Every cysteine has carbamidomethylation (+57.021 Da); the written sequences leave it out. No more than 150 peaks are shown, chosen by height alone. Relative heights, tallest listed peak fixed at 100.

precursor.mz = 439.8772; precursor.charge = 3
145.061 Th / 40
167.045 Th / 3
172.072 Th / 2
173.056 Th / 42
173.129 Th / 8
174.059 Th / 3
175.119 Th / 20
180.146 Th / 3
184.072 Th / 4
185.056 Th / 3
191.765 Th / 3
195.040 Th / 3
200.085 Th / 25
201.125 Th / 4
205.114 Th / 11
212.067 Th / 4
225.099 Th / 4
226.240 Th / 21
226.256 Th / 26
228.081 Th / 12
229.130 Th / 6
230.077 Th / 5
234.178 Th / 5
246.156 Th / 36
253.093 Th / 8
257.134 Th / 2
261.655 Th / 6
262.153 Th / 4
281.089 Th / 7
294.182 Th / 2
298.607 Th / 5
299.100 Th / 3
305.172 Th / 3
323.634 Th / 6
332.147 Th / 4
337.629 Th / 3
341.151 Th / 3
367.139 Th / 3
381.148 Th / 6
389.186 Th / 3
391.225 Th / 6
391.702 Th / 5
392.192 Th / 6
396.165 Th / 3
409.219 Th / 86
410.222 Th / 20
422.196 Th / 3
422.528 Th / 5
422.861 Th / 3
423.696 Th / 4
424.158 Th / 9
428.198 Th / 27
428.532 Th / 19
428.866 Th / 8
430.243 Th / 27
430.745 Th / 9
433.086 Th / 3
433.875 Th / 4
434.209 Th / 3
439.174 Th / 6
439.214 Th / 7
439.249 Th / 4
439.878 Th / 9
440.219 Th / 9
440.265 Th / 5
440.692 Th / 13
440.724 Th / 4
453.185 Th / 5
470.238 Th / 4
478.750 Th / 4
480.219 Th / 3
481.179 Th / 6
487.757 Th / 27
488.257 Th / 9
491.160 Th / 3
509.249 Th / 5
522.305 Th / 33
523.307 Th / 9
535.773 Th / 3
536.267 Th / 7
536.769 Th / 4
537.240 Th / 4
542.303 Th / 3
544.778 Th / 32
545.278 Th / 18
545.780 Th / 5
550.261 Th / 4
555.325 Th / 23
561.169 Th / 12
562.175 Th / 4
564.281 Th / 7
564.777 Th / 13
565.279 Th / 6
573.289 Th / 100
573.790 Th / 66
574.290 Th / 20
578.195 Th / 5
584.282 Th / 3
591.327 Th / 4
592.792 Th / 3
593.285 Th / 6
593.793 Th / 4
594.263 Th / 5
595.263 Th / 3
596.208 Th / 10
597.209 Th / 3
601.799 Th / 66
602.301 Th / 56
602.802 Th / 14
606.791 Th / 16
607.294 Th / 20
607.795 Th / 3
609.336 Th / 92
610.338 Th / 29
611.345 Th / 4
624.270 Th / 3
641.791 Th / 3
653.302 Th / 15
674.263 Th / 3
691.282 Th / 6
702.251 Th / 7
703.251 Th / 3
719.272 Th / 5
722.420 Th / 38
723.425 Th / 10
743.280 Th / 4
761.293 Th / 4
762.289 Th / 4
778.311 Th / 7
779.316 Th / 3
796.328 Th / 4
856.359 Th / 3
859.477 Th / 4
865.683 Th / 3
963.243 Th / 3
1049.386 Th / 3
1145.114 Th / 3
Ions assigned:
145.061  a2
172.072  int. GN
173.056  b2
173.129  int. IS-CO
174.059  b2 isotope
175.119  y1
201.125  int. IS
205.114  y3^2+
212.067  b3-H2O
225.099  int. DH-CO
229.130  y2-NH3
230.077  b3
246.156  y2
253.093  int. DH
261.655  y4^2+
298.607  b6^2+
305.172  y5^2+
367.139  int. NDH
392.192  y3-NH3
409.219  y3
410.222  y3 isotope
424.158  int. GNDH
430.243  y7^2+
430.745  y7^2+ isotope
433.875  p-H2O^3+
434.209  p-H2O^3+ isotope
439.878  p^3+
478.750  y8-H2O^2+
480.219  int. NDHI
487.757  y8^2+
488.257  y8^2+ isotope
522.305  y4
523.307  y4 isotope
535.773  y9-H2O^2+
536.267  y9-NH3^2+
536.769  y9-NH3^2+ isotope
544.778  y9^2+
545.278  y9^2+ isotope
545.780  y9^2+ 2nd isotope
564.281  y10-H2O^2+
564.777  y10-NH3^2+
565.279  y10-NH3^2+ isotope
573.289  y10^2+
573.790  y10^2+ isotope
574.290  y10^2+ 2nd isotope
578.195  b6-H2O
591.327  y5-H2O
592.792  y11-H2O^2+
593.285  y11-NH3^2+
596.208  b6
597.209  b6 isotope
601.799  y11^2+
602.301  y11^2+ isotope
602.802  y11^2+ 2nd isotope
609.336  y5
610.338  y5 isotope
611.345  y5 2nd isotope
691.282  b7-H2O
722.420  y6
723.425  y6 isotope
778.311  b8-H2O
779.316  b8-H2O isotope
796.328  b8
859.477  y7
ID: DGGNDHISLYAR - confident, 99%
Formula: C55H84N18O20
Calculated mass: 1316.6109 Da
Error: -0.9 ppm
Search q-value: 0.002
Precursor neutral mass: 1316.610 Da
Peptide ends: one end was not made by the enzyme

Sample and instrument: The material is from Arabidopsis thaliana. The study tracks how the Arabidopsis phosphoproteome responds to abscisic acid over time in shoots and roots. Two-week-old wild-type Col-0 seedlings were treated with 50 µM ABA for 0, 15, 30 and 90 min, with three independent biological replicates per condition. Recorded for this sample: strain: Col-0; genotype: wild type; material: root; treatment: abscisic acid (ABA); dose: 50 µM; time: 0 min; extract: phosphopeptide enrichment (HAMMOC). The proteins underwent trypsin digestion. Measured on Q Exactive (HCD).